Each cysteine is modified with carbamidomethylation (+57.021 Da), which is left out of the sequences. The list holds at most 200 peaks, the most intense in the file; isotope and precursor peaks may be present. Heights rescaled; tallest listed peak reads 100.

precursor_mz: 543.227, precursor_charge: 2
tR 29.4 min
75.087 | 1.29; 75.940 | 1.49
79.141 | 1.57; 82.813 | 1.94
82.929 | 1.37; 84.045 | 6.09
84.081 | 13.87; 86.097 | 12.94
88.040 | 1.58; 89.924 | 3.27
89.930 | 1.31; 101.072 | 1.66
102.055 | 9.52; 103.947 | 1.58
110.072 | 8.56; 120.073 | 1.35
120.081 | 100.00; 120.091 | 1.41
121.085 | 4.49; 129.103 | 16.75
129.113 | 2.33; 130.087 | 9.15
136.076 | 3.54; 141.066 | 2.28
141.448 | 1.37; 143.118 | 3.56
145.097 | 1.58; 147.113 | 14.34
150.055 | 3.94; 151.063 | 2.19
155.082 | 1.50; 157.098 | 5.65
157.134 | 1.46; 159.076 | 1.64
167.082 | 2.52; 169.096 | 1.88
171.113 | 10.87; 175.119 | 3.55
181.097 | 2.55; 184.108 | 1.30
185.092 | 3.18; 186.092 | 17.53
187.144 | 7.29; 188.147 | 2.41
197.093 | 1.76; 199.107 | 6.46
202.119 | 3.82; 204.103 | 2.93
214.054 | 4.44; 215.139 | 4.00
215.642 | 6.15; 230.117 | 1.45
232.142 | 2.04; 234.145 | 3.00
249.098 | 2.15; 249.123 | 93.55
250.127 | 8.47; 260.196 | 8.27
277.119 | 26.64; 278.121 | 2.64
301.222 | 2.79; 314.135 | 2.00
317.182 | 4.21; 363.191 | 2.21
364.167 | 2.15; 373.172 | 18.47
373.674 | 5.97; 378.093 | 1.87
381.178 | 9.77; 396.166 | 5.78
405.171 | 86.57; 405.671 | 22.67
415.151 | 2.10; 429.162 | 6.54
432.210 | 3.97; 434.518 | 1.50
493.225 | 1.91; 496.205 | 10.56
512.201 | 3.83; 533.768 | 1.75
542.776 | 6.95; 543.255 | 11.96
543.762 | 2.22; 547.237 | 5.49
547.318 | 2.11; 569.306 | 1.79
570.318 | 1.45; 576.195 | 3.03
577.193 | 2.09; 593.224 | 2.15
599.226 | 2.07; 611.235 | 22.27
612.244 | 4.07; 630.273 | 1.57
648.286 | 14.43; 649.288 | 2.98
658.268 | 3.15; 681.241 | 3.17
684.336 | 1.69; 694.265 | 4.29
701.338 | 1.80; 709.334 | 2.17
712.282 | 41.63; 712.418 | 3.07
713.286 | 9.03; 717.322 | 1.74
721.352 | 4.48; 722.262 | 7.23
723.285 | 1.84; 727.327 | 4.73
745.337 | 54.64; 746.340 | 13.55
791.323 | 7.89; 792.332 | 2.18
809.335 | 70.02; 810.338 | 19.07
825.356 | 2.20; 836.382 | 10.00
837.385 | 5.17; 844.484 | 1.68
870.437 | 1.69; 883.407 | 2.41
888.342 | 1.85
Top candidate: FEPTDDM(ox)SK - very high
Mods: oxidation on M7; Monoisotopic mass: 1084.4383 Da; Bonds covered: 7 of 8; Protein: Glutathione peroxidase (PBR_0431, D8DUF1); Residues: 164-172; Neutral mass: 1084.439 Da; Residues the ladder does not order: F1-E2
What each peak is:
| m/z | ion |
|---|---|
| 84.045 | E-H2O immonium |
| 84.081 | K-NH3 immonium |
| 88.040 | D immonium |
| 102.055 | E immonium |
| 120.081 | F immonium |
| 121.085 | F immonium+i |
| 129.103 | y1-H2O |
| 130.087 | y1-NH3 |
| 147.113 | y1 |
| 171.113 | int(PT-CO) |
| 181.097 | int(PT-H2O) |
| 199.107 | int(PT) |
| 234.145 | y2 |
| 249.123 | a2 |
| 250.127 | a2+i |
| 277.119 | b2 |
| 278.121 | b2+i |
| 314.135 | int(PTD) |
| 317.182 | y3-CH4SO |
| 373.172 | y7-CH4SO^2 |
| 373.674 | y7-CH4SO^2+i |
| 381.178 | y3 |
| 396.166 | y7-H2O^2 |
| 405.171 | y7^2 |
| 405.671 | y7^2+i |
| 429.162 | int(PTDD) |
| 432.210 | y4-CH4SO |
| 496.205 | y4 |
| 547.237 | y5-CH4SO |
| 576.195 | int(PTDDM(ox)) |
| 577.193 | int(PTDDM(ox))+i |
| 593.224 | y5-H2O |
| 611.235 | y5 |
| 612.244 | y5+i |
| 648.286 | y6-CH4SO |
| 649.288 | y6-CH4SO+i |
| 694.265 | y6-H2O |
| 712.282 | y6 |
| 713.286 | y6+i |
| 745.337 | y7-CH4SO |
| 746.340 | y7-CH4SO+i |
| 791.323 | y7-H2O |
| 792.332 | y7-H2O+i |
| 809.335 | y7 |
| 810.338 | y7+i |

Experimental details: Organism: Segatella baroniae B14. Experimental condition: strain: B14; material: cells; medium: M2-B. Peptides were generated by digestion with trypsin. Note that the data were acquired on Q Exactive HF with HCD fragmentation.